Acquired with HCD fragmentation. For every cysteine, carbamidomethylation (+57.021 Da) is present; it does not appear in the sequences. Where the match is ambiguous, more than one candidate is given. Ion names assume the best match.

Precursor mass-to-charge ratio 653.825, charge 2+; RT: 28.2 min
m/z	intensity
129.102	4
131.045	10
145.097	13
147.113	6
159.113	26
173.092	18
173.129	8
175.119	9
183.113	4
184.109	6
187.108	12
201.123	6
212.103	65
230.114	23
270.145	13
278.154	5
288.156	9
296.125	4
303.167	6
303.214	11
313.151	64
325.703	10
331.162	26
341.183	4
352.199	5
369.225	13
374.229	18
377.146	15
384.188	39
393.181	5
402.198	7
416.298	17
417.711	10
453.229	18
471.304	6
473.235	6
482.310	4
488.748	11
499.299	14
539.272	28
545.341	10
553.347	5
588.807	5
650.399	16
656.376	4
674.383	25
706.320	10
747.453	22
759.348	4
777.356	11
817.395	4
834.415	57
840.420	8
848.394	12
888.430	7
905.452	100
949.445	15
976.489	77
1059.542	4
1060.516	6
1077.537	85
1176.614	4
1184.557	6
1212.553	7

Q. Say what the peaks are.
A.
| m/z | ion |
|---|---|
| 147.113 | y1 +K |
| 303.214 | y2 +R |
| 416.298 | y3 +L |
| 545.341 | y4 +E |
| 674.383 | y5 +E |
| 834.415 | y6 +C |
| 417.711 | y6 2+ |
| 905.452 | y7 +A |
| 453.229 | y7 2+ |
| 976.489 | y8 +A |
| 488.748 | y8 2+ |
| 1077.537 | y9 +T |
| 539.272 | y9 2+ |
| 1176.614 | y10 +V |
| 588.807 | y10 2+ |
| 131.045 | b1 +(+43.01)-S |
| 230.114 | b2 +V |
| 331.162 | b3 +T |
| 402.198 | b4 +A |
| 473.235 | b5 +A |
| 129.102 | y1-H2O |
| 656.376 | y5-H2O |
| 817.395 | y6-NH3 |
| 888.430 | y7-NH3 |
| 1060.516 | y9-NH3 |
| 212.103 | b2-H2O |
| 313.151 | b3-H2O |
| 384.188 | b4-H2O |
| 303.167 | a3 |
| 145.097 | int. TA-CO |
| 173.092 | int. TA |
| 173.129 | int. VT-CO |
| 183.113 | int. VT-H2O |
| 201.123 | int. VT |

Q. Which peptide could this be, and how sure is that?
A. {"(+43.01)-SVTAACEELRK": "99%"}

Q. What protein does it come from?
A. Protein diaphanous homolog 1 (DIAPH1, O60610), residues 959 to 969.

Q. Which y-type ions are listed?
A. y1, y2, y3, y4, y5, y6, y7, y8, y9 and y10.

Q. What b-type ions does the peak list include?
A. b1, b2, b3, b4 and b5.